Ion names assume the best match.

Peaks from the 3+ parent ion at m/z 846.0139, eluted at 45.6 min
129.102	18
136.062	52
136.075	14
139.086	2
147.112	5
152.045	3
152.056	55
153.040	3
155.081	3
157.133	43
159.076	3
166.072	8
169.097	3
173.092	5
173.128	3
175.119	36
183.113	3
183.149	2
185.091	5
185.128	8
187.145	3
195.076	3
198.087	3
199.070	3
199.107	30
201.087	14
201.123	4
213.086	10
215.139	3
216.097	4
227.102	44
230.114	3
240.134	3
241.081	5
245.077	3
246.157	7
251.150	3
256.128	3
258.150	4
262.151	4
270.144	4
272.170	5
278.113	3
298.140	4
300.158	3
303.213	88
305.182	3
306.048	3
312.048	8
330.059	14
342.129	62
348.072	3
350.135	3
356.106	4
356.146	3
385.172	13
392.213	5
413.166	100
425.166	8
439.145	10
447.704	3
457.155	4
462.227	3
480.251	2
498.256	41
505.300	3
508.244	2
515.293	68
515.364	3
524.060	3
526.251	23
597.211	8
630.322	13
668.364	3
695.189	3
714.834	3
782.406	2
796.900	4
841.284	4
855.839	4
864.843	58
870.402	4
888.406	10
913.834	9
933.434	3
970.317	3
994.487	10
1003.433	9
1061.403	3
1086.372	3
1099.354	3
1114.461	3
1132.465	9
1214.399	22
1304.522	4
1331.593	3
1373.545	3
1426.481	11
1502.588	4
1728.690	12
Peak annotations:
175.119: y1
303.213: y2
515.293: y4
258.150: y4++
630.322: y5
888.406: y7
1003.433: y8
1132.465: y9
1304.522: y11
913.834: y15++
185.128: b2
526.251: b5
870.402: y7-H2O
1114.461: y9-H2O
1373.545: y12-H3PO4
1502.588: y13-H3PO4
1728.690: y15-H3PO4
864.843: y15-H3PO4++
508.244: b5-H2O
157.133: a2
498.256: a5
300.158: int. DAI
342.129: int. PED
356.146: int. PEE
413.166: int. PEDA
457.155: int. EDPD
695.189: int. PEES[Phospho]GD
Shortlist: {"AIPEDAIPEES[Phospho]GDEDEEDPDKR": 0.99}
Formula: C100H155N26O49P
Calculated mass: 2535.0174 Da
Explained intensity: 54%
Bond coverage: 11 of 21
Protein match: Histone deacetylase 1 (Hdac1, O09106)
Neutral mass: 2535.020 Da
Specificity: one end was not made by the enzyme
Order not fixed by the main ion series: A1-I2, P3-D5, A6-I7, P8-S11, G12-D13, P19-D20

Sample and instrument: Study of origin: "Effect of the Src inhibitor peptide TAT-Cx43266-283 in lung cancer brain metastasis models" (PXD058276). Organism(s): Mus musculus. Lysis in 8 M urea/HEPES with phosphatase inhibitors, reduction with DTT, alkylation with iodoacetamide, immobilized trypsin digestion, AssayMAP Bravo desalting and TiO2 phosphopeptide enrichment; LC-MS/MS on a Q Exactive. Proteins were cut into peptides with trypsin. MS used: Q Exactive.